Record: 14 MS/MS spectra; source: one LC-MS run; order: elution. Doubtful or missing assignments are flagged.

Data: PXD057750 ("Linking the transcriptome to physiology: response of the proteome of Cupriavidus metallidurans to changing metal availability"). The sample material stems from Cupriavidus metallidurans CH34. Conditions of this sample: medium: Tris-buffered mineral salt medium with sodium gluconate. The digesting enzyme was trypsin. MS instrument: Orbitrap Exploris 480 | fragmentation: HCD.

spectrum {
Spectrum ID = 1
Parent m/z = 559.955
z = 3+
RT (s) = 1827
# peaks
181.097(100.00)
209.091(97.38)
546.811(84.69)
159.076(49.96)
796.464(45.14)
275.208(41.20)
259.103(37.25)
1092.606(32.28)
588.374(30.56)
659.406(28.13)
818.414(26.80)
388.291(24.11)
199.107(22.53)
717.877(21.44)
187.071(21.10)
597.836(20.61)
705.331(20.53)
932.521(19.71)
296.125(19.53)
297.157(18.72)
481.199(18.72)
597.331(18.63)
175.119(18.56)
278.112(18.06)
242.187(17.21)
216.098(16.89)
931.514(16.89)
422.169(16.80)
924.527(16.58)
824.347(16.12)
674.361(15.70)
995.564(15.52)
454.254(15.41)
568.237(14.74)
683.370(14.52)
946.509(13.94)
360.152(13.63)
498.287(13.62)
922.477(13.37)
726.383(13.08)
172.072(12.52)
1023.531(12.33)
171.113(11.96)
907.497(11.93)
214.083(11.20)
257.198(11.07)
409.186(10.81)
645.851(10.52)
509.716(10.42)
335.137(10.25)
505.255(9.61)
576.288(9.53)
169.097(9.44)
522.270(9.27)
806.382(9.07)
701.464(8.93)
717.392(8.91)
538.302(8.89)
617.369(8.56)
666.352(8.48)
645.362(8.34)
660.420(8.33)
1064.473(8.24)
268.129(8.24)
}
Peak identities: internal PA (169.097); internal GN (172.072); a2 (199.107); b2-H2O (209.091); internal NT (216.098); internal IK (242.187); y2-H2O (257.198); internal SGN (259.103); y2 (275.208); b3-H2O (296.125); internal PAQ (297.157); internal SGNT (360.152); y3 (388.291); y8-NH3++ (454.254); y9++ (498.287); internal PAQHA (505.255); y10-NH3++ (538.302); y10++ (546.811); b6-H2O (568.237); internal PAQHAA (576.288); y5 (588.374); y11++ (597.331); y11++ M+1 (597.836); y12-NH3++ (645.851); y6 (659.406); y13-NH3++ (674.361); y14-NH3++ (717.877); y14++ (726.383); y7 (796.464); y8-NH3 (907.497); y8 (924.527); y9 (995.564); y10 (1092.606)
First choice: EPSGNTPAQHAAEIKK
Probability: 0.99

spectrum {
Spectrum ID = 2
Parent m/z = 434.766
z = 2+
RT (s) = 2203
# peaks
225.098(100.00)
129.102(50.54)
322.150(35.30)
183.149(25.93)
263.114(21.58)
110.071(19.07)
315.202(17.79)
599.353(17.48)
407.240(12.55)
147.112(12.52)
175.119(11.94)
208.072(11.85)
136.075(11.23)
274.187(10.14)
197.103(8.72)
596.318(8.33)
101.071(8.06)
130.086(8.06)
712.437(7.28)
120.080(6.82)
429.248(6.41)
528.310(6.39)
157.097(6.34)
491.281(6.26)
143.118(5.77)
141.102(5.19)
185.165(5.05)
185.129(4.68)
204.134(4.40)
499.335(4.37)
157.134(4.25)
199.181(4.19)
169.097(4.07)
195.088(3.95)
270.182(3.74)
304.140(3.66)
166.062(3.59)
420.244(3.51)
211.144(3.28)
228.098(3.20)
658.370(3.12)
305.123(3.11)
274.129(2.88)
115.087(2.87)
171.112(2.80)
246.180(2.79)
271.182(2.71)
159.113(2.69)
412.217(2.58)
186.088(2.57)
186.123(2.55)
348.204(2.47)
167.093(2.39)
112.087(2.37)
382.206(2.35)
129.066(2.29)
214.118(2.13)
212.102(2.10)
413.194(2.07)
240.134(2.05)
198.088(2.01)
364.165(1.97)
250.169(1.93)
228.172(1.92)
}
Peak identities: a2 (129.102); y1-NH3 (130.086); y1 (147.112); b2 (157.097); b3 (270.182); y3 (315.202); y7-NH3++ (348.204); internal AVNP (382.206); y4-NH3 (412.217); y4 (429.248); y5 (528.310); y6 (599.353); y7 (712.437)
First choice: GVIAVNPAK
Probability: 0.99

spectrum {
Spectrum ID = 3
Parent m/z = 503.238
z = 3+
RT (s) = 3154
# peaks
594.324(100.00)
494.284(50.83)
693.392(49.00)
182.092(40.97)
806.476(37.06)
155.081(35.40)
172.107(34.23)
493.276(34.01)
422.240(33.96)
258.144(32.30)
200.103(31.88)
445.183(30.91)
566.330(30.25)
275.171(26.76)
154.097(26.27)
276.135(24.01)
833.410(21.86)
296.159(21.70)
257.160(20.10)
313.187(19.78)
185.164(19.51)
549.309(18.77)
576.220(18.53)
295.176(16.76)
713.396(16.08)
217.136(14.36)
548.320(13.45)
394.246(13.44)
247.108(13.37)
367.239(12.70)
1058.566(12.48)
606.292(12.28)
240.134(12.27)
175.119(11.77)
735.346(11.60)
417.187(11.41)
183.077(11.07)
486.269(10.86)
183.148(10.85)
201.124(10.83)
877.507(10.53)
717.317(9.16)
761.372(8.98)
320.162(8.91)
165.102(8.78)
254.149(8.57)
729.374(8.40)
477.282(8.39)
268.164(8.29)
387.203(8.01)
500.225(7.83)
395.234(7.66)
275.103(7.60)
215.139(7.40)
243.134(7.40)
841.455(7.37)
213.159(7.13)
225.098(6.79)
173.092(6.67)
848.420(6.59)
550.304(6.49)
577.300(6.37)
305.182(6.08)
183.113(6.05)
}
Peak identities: b2 (225.098); y3 (305.182); a4 (417.187); b4 (445.183); y5 (549.309); b5 (576.220); y9 (833.410)
First choice: HSGYMVGGT(-18.01)SPFGTK
Probability: 0.20
Runners-up: HSGYMVGGTS(-18.01)PFGTK (confidence 0.15); another sequence or form (confidence 0.65)
Positional isomers that this scan does not fully resolve.

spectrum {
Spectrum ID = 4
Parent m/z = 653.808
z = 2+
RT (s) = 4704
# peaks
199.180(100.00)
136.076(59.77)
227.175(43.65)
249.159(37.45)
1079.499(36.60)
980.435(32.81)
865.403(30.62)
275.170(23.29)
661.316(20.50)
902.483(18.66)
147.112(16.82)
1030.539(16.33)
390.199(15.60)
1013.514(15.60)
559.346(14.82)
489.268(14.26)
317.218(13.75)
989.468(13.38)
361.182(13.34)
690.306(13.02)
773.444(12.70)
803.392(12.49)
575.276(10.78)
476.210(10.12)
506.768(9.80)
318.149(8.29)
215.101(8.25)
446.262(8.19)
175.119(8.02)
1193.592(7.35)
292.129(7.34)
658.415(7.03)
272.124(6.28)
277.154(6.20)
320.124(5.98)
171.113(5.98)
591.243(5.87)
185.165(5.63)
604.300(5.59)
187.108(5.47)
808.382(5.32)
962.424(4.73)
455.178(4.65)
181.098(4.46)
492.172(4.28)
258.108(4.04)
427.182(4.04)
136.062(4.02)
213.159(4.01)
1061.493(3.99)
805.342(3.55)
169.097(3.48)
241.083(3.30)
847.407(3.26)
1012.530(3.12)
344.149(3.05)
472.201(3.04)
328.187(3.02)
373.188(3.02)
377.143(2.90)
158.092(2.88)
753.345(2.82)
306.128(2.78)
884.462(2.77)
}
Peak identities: y1-NH3 (158.092); b2 (171.113); y1 (175.119); b3 (318.149); y3 (361.182); y4 (476.210); y5 (575.276); y6 (690.306); y7 (803.392); y8 (989.468)
First choice: LGM(+15.99)WLDVN(+0.98)GER
Probability: 0.90

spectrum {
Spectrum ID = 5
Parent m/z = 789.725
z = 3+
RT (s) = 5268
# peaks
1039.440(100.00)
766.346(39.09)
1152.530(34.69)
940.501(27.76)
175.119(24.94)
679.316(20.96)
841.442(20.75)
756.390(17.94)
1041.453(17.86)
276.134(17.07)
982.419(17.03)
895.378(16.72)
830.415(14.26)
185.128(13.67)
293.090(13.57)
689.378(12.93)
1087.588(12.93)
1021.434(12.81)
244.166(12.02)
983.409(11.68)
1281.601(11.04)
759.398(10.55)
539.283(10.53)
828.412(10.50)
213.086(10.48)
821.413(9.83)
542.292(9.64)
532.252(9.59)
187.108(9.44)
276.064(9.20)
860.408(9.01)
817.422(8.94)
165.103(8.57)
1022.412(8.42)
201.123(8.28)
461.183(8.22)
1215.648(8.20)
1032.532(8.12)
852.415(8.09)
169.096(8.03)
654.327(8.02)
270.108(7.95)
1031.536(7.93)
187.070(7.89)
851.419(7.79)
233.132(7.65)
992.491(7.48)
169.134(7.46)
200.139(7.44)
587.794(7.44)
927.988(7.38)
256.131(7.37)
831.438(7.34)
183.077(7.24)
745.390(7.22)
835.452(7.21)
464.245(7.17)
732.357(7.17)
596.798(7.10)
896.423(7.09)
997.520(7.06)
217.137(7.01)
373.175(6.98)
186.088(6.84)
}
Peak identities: y1 (175.119); b2 (185.128); internal AN(+0.98) (187.070); internal FQ (276.134); y4 (532.252); y5 (679.316); y6 (766.346); b8 (841.442); y7 (895.378); b9 (940.501); y8 (982.419); y9-H2O (1021.434); y9-NH3 (1022.412); y9 (1039.440); b10 (1087.588); y10 (1152.530); b11 (1215.648)
First choice: IAN(+0.98)VKGEQVFQIGSESFNNER
Probability: 0.75
Runners-up: IANVKGEQ(+0.98)VFQIGSESFNNER (confidence 0.20)
Positional isomers that this scan does not fully resolve.

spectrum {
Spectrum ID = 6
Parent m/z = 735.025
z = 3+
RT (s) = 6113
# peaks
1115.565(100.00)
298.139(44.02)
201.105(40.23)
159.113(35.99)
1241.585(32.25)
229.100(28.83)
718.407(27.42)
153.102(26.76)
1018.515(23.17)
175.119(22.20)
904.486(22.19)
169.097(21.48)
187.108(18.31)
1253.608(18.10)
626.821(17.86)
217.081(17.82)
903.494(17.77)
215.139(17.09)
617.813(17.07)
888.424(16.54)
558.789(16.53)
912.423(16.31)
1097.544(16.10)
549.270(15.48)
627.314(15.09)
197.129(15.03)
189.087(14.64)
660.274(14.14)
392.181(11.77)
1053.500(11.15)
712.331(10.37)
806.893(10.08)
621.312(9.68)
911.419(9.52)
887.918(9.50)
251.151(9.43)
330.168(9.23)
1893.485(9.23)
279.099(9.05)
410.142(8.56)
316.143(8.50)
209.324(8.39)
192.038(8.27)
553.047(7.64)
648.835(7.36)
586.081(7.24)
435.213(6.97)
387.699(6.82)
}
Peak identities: a2 (159.113); b2-H2O (169.097); y1 (175.119); b2 (187.108); internal SE-CO (189.087); internal TL-H2O (197.129); internal TL (215.139); internal SE (217.081); internal IH (251.151); internal YD (279.099); b3-H2O (298.139); internal SEL (330.168); internal LYD (392.181); y11-H2O++ (617.813); y11++ (626.821); y6 (718.407); y15++ (887.918); y15++ M+1 (888.424); y8 (903.494); y9 (1018.515); y10-H2O (1097.544); y10 (1115.565)
First choice: VSELYDMIHPN(+0.98)ANETLTVR
Probability: 0.65
Runners-up: VSELYDMIHPNAN(+0.98)ETLTVR (confidence 0.20)
Positional isomers that this scan does not fully resolve.

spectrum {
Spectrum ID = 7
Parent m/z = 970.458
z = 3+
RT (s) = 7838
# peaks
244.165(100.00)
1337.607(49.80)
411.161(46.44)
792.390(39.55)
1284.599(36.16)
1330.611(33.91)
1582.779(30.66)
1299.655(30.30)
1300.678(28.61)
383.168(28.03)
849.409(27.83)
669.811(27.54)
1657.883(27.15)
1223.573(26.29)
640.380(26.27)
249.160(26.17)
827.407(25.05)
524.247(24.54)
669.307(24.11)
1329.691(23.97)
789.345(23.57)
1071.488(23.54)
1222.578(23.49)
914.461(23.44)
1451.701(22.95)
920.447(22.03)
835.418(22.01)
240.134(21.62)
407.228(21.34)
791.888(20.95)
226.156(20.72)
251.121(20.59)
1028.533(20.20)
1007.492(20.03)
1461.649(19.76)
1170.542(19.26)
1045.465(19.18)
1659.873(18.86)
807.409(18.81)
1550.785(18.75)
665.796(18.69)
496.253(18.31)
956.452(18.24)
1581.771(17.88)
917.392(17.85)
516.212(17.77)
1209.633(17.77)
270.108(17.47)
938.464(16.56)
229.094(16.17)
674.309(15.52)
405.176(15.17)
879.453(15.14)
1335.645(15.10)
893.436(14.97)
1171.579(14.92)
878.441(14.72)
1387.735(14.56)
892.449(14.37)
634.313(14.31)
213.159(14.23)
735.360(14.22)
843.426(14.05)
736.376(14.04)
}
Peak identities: y6 (634.313); b11++ (665.796); b5 (674.309); y7 (735.360); b6 (789.345); y9 (893.436); b7 (917.392); y10 (1007.492); b8 (1045.465); y13 (1222.578); b23++ (1223.573); y14 (1335.645); b12 (1461.649)
First choice: AREWMDQQGLDMLLGGTNSATGLAMN(+0.98)K
Probability: 0.90

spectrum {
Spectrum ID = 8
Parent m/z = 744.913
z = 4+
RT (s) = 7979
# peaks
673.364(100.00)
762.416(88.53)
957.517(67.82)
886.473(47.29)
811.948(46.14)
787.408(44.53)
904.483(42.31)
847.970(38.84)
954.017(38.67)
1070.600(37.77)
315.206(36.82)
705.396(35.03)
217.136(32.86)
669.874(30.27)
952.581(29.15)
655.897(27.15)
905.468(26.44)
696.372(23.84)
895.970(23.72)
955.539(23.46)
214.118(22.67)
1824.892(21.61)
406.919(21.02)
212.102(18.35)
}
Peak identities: internal NP (212.102); internal NV (214.118); y3 (315.206); b12++ (669.874); y6 (673.364); b13++ (705.396); b14++ (762.416); y7 (787.408); b15++ (811.948); y8 (886.473); b17-NH3++ (895.970); b17++ (904.483); b18++ (954.017); y9 (957.517); y10 (1070.600)
First choice: DPIKDFKPIANVANVANVIAVNPNFPAK
Probability: 0.90

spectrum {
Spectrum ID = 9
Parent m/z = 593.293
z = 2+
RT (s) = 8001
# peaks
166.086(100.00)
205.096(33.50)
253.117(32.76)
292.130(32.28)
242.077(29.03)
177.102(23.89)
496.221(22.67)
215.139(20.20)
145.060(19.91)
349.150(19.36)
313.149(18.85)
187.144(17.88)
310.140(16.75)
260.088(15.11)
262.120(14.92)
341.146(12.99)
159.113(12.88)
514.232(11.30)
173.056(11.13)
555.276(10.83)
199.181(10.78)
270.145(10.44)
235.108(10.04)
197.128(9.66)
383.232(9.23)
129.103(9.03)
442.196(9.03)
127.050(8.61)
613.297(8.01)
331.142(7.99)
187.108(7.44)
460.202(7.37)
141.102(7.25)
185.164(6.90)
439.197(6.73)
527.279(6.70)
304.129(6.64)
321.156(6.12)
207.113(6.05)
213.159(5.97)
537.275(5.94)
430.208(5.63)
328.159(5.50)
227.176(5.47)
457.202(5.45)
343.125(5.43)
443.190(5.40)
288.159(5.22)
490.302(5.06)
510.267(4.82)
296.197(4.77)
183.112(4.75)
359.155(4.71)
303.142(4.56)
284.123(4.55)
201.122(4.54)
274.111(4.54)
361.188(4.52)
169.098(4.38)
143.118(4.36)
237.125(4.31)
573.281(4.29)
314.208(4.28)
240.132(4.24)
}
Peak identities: a2 (145.060); internal SV-CO (159.113); y1 (166.086); internal SV-H2O (169.098); b2 (173.056); internal GF-CO (177.102); internal VT-H2O (183.112); internal LV-CO (185.164); internal SV (187.108); internal TL-CO (187.144); internal TL-H2O (197.128); internal VT (201.122); internal GF (205.096); internal LV (213.159); internal TL (215.139); y2-H2O (235.108); b3-H2O (242.077); y2 (253.117); b3 (260.088); internal GFG (262.120); y3-H2O (292.130); internal VTL-H2O (296.197); y3 (310.140); internal VTL (314.208); b4-H2O (341.146); internal GFGS (349.150); b4 (359.155); internal VGFG (361.188); y4-H2O (439.197); b5-H2O (442.196); y4 (457.202); b5 (460.202); y5-H2O (496.221); y5 (514.232); b6-H2O (555.276); b6 (573.281); y6 (613.297)
First choice: GDSVTLVGFGSF
Probability: 0.99

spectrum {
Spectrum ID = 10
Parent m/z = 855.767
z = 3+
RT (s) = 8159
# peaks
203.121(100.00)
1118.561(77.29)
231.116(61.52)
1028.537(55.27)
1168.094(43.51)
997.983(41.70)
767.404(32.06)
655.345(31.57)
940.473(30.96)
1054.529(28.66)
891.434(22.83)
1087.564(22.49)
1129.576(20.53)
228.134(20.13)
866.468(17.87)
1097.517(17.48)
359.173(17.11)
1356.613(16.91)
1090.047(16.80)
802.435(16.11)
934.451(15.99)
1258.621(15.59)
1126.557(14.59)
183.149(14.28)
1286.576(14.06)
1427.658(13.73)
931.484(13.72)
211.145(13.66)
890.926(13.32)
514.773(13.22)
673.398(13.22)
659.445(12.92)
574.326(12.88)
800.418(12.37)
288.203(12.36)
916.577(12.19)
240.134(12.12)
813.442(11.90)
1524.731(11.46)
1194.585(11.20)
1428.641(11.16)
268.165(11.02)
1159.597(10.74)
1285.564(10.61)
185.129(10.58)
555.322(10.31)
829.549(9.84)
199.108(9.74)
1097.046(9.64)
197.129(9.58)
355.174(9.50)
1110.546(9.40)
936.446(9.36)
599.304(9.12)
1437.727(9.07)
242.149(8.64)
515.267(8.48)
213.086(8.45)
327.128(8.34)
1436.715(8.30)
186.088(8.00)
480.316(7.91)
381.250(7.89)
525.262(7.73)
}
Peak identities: no ion series assigned
First choice: not identified

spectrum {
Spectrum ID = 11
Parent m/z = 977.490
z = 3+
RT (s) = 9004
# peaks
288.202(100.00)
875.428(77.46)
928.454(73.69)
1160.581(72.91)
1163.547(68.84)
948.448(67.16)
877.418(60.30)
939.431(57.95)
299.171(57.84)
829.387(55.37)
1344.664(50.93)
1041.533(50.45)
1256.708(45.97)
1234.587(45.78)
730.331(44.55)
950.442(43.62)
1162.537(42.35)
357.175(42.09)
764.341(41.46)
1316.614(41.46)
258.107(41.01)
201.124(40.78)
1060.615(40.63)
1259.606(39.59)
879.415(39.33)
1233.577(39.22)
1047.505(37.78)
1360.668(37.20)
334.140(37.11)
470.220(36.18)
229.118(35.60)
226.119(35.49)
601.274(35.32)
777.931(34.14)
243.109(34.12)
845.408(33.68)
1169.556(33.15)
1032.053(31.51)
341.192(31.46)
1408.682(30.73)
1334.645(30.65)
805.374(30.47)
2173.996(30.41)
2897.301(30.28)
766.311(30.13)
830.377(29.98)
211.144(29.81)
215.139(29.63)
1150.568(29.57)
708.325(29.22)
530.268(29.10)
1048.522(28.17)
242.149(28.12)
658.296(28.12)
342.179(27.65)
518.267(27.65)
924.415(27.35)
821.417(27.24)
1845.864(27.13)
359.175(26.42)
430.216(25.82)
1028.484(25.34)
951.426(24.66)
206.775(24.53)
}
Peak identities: b3 (299.171); y3 (341.192); internal NQV (342.179); internal LDQ (357.175); internal QMV (359.175); b4 (430.216); y5 (601.274); y7 (829.387); y8 (928.454); y18-NH3++ (1028.484); y9 (1041.533); y20++ (1150.568); y11 (1259.606); y12 (1360.668); y25++ (1408.682); y16 (1845.864)
First choice: LGQMVTINQVLDQETAM(+15.99)IVVEEMGHK at M+1
Probability: 0.98

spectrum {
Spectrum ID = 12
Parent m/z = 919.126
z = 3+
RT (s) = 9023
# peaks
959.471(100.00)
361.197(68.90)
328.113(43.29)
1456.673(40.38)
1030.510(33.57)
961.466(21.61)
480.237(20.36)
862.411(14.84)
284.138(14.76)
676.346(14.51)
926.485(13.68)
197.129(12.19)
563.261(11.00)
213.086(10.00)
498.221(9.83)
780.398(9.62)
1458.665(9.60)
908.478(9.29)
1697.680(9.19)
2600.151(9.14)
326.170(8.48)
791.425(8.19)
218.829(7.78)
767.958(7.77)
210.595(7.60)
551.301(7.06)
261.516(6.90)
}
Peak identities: b2-H2O (197.129); internal PD (213.086); internal PW (284.138); b3-H2O (326.170); internal PDD (328.113); y2 (361.197); y7++ (480.237); internal PDDVA (498.221); y4 (563.261); y5 (676.346); y6 (862.411); b9-H2O (908.478); b9 (926.485); y7 (959.471); y8 (1030.510); y12 (1456.673)
First choice: LTETLGPDVVTTAPDDVAPWLSDWR at M+1
Probability: 0.90

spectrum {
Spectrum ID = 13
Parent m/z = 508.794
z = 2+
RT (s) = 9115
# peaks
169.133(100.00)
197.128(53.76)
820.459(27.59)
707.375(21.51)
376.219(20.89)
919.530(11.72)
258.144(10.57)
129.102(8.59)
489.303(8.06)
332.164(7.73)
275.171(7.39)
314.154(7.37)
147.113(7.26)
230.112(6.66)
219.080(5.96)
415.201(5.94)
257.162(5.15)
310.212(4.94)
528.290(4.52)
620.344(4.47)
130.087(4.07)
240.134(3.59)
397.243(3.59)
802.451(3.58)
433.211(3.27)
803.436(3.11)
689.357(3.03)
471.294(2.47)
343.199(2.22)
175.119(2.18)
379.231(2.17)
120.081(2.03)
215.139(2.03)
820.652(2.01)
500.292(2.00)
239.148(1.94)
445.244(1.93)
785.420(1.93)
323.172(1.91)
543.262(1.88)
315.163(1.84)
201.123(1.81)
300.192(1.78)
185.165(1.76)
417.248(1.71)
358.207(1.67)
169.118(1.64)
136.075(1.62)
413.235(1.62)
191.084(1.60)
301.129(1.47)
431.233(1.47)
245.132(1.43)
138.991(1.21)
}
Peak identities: y1-H2O (129.102); y1-NH3 (130.087); y1 (147.113); a2 (169.133); internal SM-CO (191.084); b2 (197.128); internal IS (201.123); internal LT (215.139); internal SM (219.080); internal TQ (230.112); internal ML (245.132); y2-H2O (257.162); y2-NH3 (258.144); y2 (275.171); internal VIS (300.192); b3 (310.212); internal ISM-H2O (314.154); internal ISM (332.164); internal LTQ (343.199); y3-H2O (358.207); y3 (376.219); b4-H2O (379.231); b4 (397.243); internal VISM (431.233); internal SMLT (433.211); internal ISML (445.244); y4-H2O (471.294); y4 (489.303); a5 (500.292); b5 (528.290); y5 (620.344); y6 (707.375); y7-H2O (802.451); y7-NH3 (803.436); y7 (820.459); y8 (919.530)
First choice: PVISMLTQK
Probability: 0.99

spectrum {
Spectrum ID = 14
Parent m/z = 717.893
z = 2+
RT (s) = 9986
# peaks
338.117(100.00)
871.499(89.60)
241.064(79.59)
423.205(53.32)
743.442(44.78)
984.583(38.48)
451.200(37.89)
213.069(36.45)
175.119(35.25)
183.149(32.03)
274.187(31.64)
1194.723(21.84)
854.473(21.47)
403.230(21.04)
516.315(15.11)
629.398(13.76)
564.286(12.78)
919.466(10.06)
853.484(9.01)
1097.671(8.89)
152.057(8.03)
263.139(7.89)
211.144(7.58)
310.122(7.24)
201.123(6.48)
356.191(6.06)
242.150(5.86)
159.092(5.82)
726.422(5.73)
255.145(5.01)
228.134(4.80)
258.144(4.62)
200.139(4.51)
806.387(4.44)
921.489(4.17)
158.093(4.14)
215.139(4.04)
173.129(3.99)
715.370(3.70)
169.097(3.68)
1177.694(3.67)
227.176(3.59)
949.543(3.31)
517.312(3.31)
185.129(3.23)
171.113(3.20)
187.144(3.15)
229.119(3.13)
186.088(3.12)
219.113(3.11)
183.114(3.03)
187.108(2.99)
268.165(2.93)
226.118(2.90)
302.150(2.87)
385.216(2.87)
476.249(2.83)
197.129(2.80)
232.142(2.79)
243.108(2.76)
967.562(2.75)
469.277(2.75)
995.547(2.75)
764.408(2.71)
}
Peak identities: y1-NH3 (158.093); y1 (175.119); internal PL-CO (183.149); internal NL-CO (200.139); internal EV-CO (201.123); internal PL (211.144); a2 (213.069); internal LL (227.176); internal NL (228.134); internal EV (229.119); b2 (241.064); internal LQ (242.150); internal QN (243.108); y2 (274.187); a3 (310.122); b3 (338.117); internal LQN (356.191); y3-H2O (385.216); y3 (403.230); a4 (423.205); b4 (451.200); internal LLQN (469.277); y4 (516.315); b5 (564.286); y5 (629.398); y6 (743.442); b7 (806.387); y7-H2O (853.484); y7-NH3 (854.473); y7 (871.499); b8 (919.466); y8-NH3 (967.562); y8 (984.583); y9 (1097.671); y10-NH3 (1177.694); y10 (1194.723)
First choice: C(+39.99)PPLLQNLLEVR
Probability: 0.75
Runners-up: another sequence or form (confidence 0.25)